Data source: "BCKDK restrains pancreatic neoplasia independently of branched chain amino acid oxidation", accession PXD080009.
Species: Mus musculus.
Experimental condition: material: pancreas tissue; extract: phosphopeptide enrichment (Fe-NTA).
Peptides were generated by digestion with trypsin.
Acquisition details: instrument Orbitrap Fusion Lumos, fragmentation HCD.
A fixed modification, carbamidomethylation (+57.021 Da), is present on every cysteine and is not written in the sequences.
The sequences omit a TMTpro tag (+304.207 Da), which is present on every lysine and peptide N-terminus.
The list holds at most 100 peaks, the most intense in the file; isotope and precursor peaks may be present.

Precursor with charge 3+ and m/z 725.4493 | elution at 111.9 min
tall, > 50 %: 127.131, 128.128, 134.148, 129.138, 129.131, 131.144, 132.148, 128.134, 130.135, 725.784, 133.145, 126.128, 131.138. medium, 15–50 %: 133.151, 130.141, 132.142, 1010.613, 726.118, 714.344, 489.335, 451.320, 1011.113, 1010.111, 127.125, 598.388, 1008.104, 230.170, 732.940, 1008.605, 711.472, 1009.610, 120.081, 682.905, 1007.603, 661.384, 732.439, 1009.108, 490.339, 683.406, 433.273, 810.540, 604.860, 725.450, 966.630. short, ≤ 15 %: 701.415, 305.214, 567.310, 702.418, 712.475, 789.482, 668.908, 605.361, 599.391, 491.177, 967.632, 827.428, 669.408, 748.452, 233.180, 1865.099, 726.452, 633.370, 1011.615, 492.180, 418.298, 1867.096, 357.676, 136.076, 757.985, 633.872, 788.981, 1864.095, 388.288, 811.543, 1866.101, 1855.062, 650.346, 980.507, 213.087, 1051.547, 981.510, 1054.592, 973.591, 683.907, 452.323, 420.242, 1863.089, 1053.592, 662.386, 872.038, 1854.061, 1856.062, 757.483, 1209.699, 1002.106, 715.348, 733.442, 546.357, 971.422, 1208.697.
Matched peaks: 127.13 -> reporter ion; 128.13 -> reporter ion; 134.15 -> reporter ion; 129.14 -> reporter ion; 129.13 -> reporter ion; 131.14 -> reporter ion; 132.15 -> reporter ion; 128.13 -> reporter ion; 130.14 -> reporter ion; 133.15 -> reporter ion; 126.13 -> reporter ion; 131.14 -> reporter ion; 133.15 -> reporter ion; 130.14 -> reporter ion; 132.14 -> reporter ion; 451.32 -> y1; 127.13 -> reporter ion; 598.39 -> y2; 732.94 -> b8++ isotope; 711.47 -> y3; 120.08 -> imm F; 682.91 -> b7++; 661.38 -> b3; 732.44 -> b8++; 683.41 -> b7++ isotope; 433.27 -> b1; 810.54 -> y4; 604.86 -> b5++; 725.45 -> parent+++; 966.63 -> y6; 305.21 -> intact tag; 712.48 -> y3 isotope; 789.48 -> b9++ isotope; 605.36 -> KDG internal; 599.39 -> y2 isotope; 967.63 -> y6 isotope; 633.37 -> b6++; 757.99 -> y8++ isotope; 633.87 -> b6++ isotope; 788.98 -> b9++; 811.54 -> y4 isotope; 683.91 -> b7++ 2nd isotope; 452.32 -> y1 isotope; 662.39 -> b3 isotope; 757.48 -> y8++; 733.44 -> b8++ 2nd isotope; 546.36 -> b2
Rank 1: QLDKDGVVLFK, very strong
Modified residues: only the fixed ones | Formula: C82[13C]21H171N17[15N]6O26 | Calculated monoisotopic mass: 2173.3292 Da | Error: -1.4 ppm | Explained intensity: 66% | Bonds covered: 9 of 10 | Measured neutral mass: 2173.326 Da | Specificity: one end was not made by the enzyme